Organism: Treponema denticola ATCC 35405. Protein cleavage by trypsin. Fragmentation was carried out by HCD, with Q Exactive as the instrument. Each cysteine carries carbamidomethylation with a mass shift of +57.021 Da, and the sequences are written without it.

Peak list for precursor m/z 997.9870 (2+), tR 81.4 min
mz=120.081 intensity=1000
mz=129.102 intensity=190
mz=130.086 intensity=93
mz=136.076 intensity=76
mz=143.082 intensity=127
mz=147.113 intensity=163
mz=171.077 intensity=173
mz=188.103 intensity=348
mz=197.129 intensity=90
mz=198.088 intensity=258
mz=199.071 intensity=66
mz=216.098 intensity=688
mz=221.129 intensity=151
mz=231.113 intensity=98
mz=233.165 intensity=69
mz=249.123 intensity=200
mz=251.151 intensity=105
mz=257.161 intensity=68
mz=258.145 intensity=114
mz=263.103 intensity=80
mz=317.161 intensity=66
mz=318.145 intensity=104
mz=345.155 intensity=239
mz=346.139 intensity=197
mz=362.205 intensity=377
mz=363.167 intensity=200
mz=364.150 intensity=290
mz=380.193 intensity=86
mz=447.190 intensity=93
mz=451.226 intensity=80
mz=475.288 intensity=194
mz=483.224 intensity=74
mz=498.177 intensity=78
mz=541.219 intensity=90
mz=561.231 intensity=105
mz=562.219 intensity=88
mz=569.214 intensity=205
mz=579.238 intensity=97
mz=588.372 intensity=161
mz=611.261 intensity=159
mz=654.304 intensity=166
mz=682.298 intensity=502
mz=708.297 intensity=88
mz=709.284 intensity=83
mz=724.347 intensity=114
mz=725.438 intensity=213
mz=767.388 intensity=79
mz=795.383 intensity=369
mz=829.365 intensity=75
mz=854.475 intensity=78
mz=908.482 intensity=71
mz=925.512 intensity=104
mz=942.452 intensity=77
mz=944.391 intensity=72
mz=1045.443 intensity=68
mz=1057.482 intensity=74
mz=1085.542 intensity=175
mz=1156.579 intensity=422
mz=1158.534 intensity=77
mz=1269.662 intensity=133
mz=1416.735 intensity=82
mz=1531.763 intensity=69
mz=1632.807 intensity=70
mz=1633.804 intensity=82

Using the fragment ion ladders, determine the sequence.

The 2+ precursor at m/z 997.9870 corresponds to a neutral mass of 1993.959 Da.

Beginning at water plus a proton (19.018), read the y ions from the C-terminus:
y1 147.113: +128.095 = K
y3 362.205: +215.092 = tentatively N + T, or Q + S, order unknown
y4 475.288: +113.083 = L/I
y5 588.372: +113.084 = L/I
y6 725.438: +137.066 = H
y7 854.475: +129.037 = E
y8 925.512: +71.037 = A
y9 1085.542: +160.030 = C(+57.02)
y10 1156.579: +71.037 = A
y11 1269.662: +113.083 = L/I
y12 1416.735: +147.073 = F
y13 1531.763: +115.028 = D
y14 1632.807: +101.044 = T
Between the last y ion and the whole peptide (MH+): 362.16 = a gap (residues unknown)

We read the b series from the N-terminus, starting from a proton (1.007):
b2 216.098: +215.091 = tentatively N + T, or Q + S, order unknown
b3 363.167: +147.069 = F
b5 579.238: +216.071 = tentatively D + T, or E + S, order unknown

Sequence with mass gaps: [215.091 Da]FTDFLACAEHLL[215.092 Da]K. L is written for L/I.

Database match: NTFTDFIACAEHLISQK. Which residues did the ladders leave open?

The gap of 215.091 is NT, calculated 215.091.
The gap of 215.092 is SQ, calculated 215.091.
The whole peptide comes to 1993.957 Da, against 1993.959 measured.

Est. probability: 0.99
Assigned peaks: 120.081 = Imm-F, 216.098 = b2+, 1156.579 = y10+, 362.205 = y3+, 188.103 = a2+, 364.150 = internal-FTD, 198.088 = b2-H2O+, 345.155 = b3-H2O+, 725.438 = y6+, 249.123 = internal-TF, 363.167 = b3+, 346.139 = b3-NH3+, 475.288 = y4+, 129.102 = y1-H2O+, 1085.542 = y9+, 147.113 = y1+, 588.372 = y5+, 221.129 = internal-TF-CO, 1269.662 = y11+, 258.145 = y2-NH3+, 561.231 = b5-H2O+, 251.151 = internal-HL, 925.512 = y8+, 231.113 = internal-TF-H2O, 579.238 = b5+, 447.190 = b4-NH3+, 130.086 = y1-NH3+, 562.219 = b5-NH3+, 708.297 = b6-H2O+, 380.193 = internal-EHL, 709.284 = b6-NH3+, 1633.804 = y14+ isotope, 1416.735 = y12+, 263.103 = internal-DF, 498.177 = internal-CAEH, 854.475 = y7+, 908.482 = y8-NH3+, 1632.807 = y14+, 1531.763 = y13+, 257.161 = y2-H2O+, 199.071 = b2-NH3+